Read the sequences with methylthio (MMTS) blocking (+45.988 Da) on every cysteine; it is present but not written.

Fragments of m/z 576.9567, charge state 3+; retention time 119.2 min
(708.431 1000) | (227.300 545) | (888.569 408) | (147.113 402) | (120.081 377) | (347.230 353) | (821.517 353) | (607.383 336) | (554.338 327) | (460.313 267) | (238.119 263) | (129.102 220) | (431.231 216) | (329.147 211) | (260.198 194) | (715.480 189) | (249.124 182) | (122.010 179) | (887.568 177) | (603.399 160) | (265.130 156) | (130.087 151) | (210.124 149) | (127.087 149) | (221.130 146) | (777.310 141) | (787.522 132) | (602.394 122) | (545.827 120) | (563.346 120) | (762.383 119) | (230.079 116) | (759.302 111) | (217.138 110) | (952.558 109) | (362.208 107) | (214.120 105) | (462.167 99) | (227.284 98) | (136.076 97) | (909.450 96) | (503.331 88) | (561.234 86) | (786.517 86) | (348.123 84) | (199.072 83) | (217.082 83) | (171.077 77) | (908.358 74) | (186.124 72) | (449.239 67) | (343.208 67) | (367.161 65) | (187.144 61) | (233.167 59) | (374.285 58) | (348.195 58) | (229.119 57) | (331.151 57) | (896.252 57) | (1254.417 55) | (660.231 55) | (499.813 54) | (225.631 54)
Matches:
1. VNDMTSEMITFLSIK: 0.99
Modified residues: none
Monoisotopic mass: 1727.8474 Da
Precursor error: +0.5 ppm
Matched intensity: 53%
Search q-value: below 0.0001
Observed mass: 1727.848 Da
Order taken from the database: V1-N2, M4-T5, S6-E7
Marked peaks: 120.08 (imm(F)), 129.10 (y(1)-H2O), 130.09 (y(1)-NH3), 147.11 (y(1)), 186.12 (a(2)), 199.07 (int(SE-H2O)), 214.12 (b(2)), 217.08 (int(SE)), 221.13 (int(TF-CO)), 230.08 (int(ND)), 249.12 (int(TF)), 260.20 (y(2)), 329.15 (b(3)), 347.23 (y(3)), 348.12 (int(DMT)), 348.20 (int(FLS)), 362.21 (int(ITF)), 449.24 (int(TFLS)), 460.31 (y(4)), 462.17 (int(NDMT)), 561.23 (b(5)), 607.38 (y(5)), 708.43 (y(6)), 759.30 (b(7)-H2O), 777.31 (b(7)), 821.52 (y(7)), 908.36 (b(8)), 952.56 (y(8))

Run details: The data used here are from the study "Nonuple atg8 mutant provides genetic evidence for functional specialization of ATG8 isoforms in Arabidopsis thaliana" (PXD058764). Species of origin: Arabidopsis thaliana. Sample details: strain: Col-0; material: seedlings, 7-day-old; extract: streptavidin pull-down of biotinylated proteins, on-bead trypsin digest. Enzymatic digestion was performed using trypsin. Instrument and fragmentation method: Orbitrap Exploris 480, HCD.